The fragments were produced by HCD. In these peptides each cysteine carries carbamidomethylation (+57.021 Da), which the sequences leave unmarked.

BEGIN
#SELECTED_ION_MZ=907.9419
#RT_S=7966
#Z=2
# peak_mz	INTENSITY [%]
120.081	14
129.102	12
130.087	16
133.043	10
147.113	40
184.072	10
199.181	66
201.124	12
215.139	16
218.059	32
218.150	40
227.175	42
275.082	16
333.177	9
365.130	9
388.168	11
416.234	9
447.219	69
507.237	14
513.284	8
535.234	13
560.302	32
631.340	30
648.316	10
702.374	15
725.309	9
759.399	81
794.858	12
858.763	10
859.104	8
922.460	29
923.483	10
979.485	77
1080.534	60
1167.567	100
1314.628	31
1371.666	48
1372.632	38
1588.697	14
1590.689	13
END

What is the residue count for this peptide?
18 residues long.

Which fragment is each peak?
147.11 y1 +K; 218.15 y2 +A; 333.18 y3 +N(+0.98); 447.22 y4 +N; 560.30 y5 +I; 631.34 y6 +A; 702.37 y7 +A; 759.40 y8 +G; 922.46 y9 +Y; 979.49 y10 +G; 1080.53 y11 +T; 1167.57 y12 +S; 1314.63 y13 +F; 1371.67 y14 +G; 1588.70 y16 +GC; 794.86 y16++; 227.18 b2 +LL; 648.32 b6; 129.10 y1-H2O; 130.09 y1-NH3; 201.12 y2-NH3; 199.18 a2; 218.06 int. GC; 275.08 int. GCG; 365.13 int. CGF; 120.08 imm. F; 133.04 imm. C(cam)

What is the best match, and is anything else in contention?
  LLGCGFSTGYGAAINN(+0.98)AK - 0.99

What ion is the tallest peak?
m/z 1167.567 = y12; the last 12 residues (STGYGAAINNAK), charge 1+.

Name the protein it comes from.
All-trans-retinol dehydrogenase [NAD(+)] ADH4 (ADH4, P08319), residues 177 to 194.